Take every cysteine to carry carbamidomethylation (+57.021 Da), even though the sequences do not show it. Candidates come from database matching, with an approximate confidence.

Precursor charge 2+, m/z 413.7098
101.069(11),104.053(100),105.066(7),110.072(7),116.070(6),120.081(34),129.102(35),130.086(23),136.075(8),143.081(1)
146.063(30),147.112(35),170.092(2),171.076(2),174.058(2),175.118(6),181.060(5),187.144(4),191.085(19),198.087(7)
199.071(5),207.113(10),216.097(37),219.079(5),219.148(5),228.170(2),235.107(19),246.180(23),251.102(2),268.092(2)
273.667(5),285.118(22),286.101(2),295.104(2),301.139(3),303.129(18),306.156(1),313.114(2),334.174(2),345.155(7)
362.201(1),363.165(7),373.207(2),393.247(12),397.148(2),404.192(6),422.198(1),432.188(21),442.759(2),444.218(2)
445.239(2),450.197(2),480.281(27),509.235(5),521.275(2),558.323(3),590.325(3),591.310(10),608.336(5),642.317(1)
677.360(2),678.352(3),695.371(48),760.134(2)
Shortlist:
1. MSQSFVK (99%)
Modifications: none; Formula: C36H59N9O11S; Error: -0.5 ppm; Matched intensity: 76%; Cleavages seen: 6 of 6; Precursor neutral mass: 825.405 Da; Order taken from the database: none
Peak annotations: 101.069 is immonium Q | 104.053 is immonium M | 120.081 is immonium F | 129.102 is y1-H2O | 130.086 is y1-NH3 | 147.112 is y1 | 191.085 is a2 | 198.087 is SQ-H2O internal | 207.113 is SF-CO internal | 216.097 is SQ internal | 219.079 is b2 | 228.170 is y2-H2O | 235.107 is SF internal | 246.180 is y2 | 285.118 is SQS-H2O internal | 303.129 is SQS internal | 334.174 is SFV internal | 345.155 is QSF-H2O internal | 363.165 is QSF internal | 393.247 is y3 | 450.197 is SQSF internal | 480.281 is y4 | 590.325 is y5-H2O | 591.310 is y5-NH3 | 608.336 is y5 | 677.360 is y6-H2O | 695.371 is y6

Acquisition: Experimental condition: material: cell pellet. The proteins had been digested by trypsin. These spectra were measured on Q Exactive.